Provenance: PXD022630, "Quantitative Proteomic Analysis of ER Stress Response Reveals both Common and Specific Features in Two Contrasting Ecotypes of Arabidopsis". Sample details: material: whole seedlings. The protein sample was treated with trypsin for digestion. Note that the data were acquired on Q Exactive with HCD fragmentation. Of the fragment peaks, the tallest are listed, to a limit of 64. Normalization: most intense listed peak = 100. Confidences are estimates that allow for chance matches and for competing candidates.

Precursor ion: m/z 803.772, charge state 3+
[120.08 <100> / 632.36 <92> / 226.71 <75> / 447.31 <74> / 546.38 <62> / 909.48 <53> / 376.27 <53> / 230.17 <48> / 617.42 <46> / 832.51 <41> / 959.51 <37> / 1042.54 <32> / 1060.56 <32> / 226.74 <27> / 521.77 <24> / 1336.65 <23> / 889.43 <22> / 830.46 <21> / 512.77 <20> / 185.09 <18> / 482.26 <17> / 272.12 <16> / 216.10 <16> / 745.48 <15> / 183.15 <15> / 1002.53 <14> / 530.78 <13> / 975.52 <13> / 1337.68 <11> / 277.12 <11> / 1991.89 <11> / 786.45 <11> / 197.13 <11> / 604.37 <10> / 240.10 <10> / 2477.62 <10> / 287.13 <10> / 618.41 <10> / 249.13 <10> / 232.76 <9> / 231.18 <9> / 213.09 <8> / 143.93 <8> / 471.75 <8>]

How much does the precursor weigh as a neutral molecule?
Taking the proton mass 1.00728 off the m/z and then multiplying by 3 gives 2408.294 Da.

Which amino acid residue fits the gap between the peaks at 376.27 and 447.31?
Between the peaks lies a gap of 71.04, matching alanine (A), for which the residue mass is 71.04.

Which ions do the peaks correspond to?
376.27 -> y1 +K(tmt), 447.31 -> y2 +A, 546.38 -> y3 +V, 617.42 -> y4 +A, 745.48 -> y5 +Q, 832.51 -> y6 +S, 632.36 -> b4, 830.46 -> b6 +PT, 959.51 -> b7 +E, 1060.56 -> b8 +T, 1336.65 -> b10 +FE, 1042.54 -> b8-H2O, 604.37 -> a4, 216.10 -> int(SQ), 249.13 -> int(TF), 277.12 -> int(FE), 287.13 -> int(SQA), 120.08 -> immonium F, 230.17 -> intact tag, 1337.68 -> b10+i

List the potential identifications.
(tmt)-LTGMPTETFEQISQAVAK(tmt) (0.99)

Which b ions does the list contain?
b4, b6, b7, b8 and b10.

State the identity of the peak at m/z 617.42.
m/z 617.42 is due to y4, that is, the last 4 residues (AVAK), charge 1+.

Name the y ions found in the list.
y1, y2, y3, y4, y5 and y6.

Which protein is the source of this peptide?
Ribokinase (RBSK, A1A6H3), residues 262 to 279; number of other genes with the same peptide: 3.